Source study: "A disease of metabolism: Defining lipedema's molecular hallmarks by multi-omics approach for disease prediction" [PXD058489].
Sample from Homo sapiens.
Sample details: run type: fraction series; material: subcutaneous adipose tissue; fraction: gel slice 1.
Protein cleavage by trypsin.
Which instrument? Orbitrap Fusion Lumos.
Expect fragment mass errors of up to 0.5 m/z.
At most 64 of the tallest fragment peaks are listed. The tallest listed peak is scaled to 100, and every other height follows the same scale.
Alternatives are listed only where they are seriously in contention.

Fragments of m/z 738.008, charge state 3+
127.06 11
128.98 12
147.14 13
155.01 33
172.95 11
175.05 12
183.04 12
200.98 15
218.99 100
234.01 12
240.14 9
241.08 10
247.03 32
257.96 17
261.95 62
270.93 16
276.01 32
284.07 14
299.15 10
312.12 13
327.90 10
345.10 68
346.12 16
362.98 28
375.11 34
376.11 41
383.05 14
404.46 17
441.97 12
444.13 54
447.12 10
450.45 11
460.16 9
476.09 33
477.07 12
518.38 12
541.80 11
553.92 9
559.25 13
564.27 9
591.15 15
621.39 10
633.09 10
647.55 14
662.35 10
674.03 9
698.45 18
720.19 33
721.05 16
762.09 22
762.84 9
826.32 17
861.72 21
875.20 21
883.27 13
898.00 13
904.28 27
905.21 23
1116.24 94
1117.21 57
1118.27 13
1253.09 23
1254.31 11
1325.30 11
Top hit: M(ox)VEAAK(carb)GAAAHPDSEEQQQR 90%
Elemental formula: C88H142N30O35S
Theoretical neutral mass: 2210.9975 Da
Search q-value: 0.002
Protein: Talin-1 (TLN1, Q9Y490)
Observed mass: 2211.002 Da
Marked peaks:
175.05	y1
218.99	a2
247.03	b2
345.10	b6 2+
376.11	b3
447.12	b4
559.25	y4
698.45	y12 2+ or b14 2+
883.27	y16 2+
904.28	y7
1116.24	y9
1117.21	y9 13C